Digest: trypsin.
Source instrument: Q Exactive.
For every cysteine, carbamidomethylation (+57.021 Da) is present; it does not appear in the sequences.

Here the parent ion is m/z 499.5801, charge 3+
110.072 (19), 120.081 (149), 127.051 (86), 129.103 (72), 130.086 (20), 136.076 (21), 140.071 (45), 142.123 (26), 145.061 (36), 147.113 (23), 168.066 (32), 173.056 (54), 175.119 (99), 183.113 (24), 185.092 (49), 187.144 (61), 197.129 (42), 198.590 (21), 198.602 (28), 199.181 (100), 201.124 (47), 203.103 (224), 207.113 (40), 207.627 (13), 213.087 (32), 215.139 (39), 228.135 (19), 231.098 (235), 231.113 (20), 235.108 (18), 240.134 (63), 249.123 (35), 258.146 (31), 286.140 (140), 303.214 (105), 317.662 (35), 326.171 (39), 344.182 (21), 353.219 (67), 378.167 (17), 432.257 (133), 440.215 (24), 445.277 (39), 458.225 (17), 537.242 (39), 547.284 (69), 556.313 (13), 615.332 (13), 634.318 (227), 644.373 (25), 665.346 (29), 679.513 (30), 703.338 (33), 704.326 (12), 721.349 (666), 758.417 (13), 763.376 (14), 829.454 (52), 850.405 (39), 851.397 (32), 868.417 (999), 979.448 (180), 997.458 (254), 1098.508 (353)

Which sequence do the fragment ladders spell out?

A neutral mass of 1495.718 Da follows from the precursor at m/z 499.5801 with charge 3+.

y ions read from the C-terminal end; the starting point is water plus a proton (19.018):
y1 175.119: +156.101 = R
y2 303.214: +128.095 = K
y3 432.257: +129.043 = E
y4 547.284: +115.027 = D
y5 634.318: +87.034 = S
y6 721.349: +87.031 = S
y7 868.417: +147.068 = F
y8 997.458: +129.041 = E
y9 1098.508: +101.050 = T
From the last y ion to the intact peptide (MH+): 398.22 = residues left unassigned

Stepping through the b ions from the N-terminus, beginning from a proton (1.007):
b2 173.056: +172.049 = a gap consistent with D + G
b3 286.140: +113.084 = L/I

Given the precursor mass, the b ion at 286.140 and the y ion at 1098.508 break bonds that are 113.09 apart: L/I

So far the sequence reads [172.049]LLTEFSSDEKR, with masses in place of the unread parts. I and L are not distinguished.

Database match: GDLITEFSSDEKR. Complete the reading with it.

GD weighs 172.048, for the gap of 172.049.
Whole peptide: calculated 1495.715 Da, measured 1495.718.

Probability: 99%
What each peak is: y1 (175.119), y2 (303.214), y3 (432.257), y4 (547.284), y5 (634.318), y5++ (317.662), y6 (721.349), y7 (868.417), y8 (997.458), y9 (1098.508), b2 (173.056), b3 (286.140), y3-H2O++ (207.627), y6-H2O (703.338), y6-NH3 (704.326), y7-H2O (850.405), y7-NH3 (851.397), y8-H2O (979.448), a2 (145.061), a3 (258.146), int IT-CO (187.144), int IT-H2O (197.129), int FS-CO (207.113), int IT (215.139), int FS (235.108), int TEF (378.167), immonium F (120.081)
Probably mixed in: ETLNPLANAQAQVK, 3+, precursor 499.61. Ions: y1 (147.113), b2 (231.098), b3 (344.182), y4 (445.277), b4 (458.225), y6 (644.373), y7 (758.417), y8 (829.454)